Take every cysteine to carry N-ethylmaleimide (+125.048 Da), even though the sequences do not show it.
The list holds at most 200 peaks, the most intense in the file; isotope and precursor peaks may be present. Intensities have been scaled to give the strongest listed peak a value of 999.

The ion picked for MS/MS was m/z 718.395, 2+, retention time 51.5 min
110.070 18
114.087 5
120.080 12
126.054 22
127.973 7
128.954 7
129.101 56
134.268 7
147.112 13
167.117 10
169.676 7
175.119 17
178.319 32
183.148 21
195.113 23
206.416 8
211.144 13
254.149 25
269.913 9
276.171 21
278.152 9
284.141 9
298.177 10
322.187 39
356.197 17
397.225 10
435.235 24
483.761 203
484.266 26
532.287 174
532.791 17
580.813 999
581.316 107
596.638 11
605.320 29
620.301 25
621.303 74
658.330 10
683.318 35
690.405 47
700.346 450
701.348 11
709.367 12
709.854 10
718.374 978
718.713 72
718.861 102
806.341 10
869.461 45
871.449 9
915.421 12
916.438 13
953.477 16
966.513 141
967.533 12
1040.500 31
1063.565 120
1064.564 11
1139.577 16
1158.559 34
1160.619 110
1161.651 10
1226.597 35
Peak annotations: 120.080 = imm F, 167.117 = internal PP-CO, 175.119 = y1, 183.148 = internal PI-CO, 195.113 = internal PP, 211.144 = internal PI, 276.171 = b2, 298.177 = internal SPI, 356.197 = b3-NH3, 435.235 = y8^2, 483.761 = y9^2, 484.266 = y9^2+i, 532.287 = y10^2, 532.791 = y10^2+i, 580.813 = y11^2, 581.316 = y11^2+i, 869.461 = y8, 966.513 = y9, 1063.565 = y10, 1064.564 = y10+i, 1160.619 = y11
Ranking:
  FKPPPPGSPIGWR, high
Mods: none
Monoisotopic mass: 1434.7772 Da
Explained intensity: 47%
Backbone bonds with an ion: 5 of 12
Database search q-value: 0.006

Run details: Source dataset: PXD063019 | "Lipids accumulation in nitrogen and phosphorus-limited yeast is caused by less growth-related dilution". Species in the dataset: Yarrowia lipolytica and Rhodotorula toruloides. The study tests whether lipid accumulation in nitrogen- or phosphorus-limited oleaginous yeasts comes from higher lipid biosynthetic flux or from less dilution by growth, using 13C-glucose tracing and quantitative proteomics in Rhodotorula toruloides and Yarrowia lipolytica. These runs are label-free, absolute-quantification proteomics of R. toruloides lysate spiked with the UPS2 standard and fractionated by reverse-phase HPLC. Sample details: strain: IFO0880; material: cells; method: label-free data-dependent acquisition, Orbitrap Fusion Lumos. Digestion enzyme: trypsin. Ion dissociation was performed by HCD.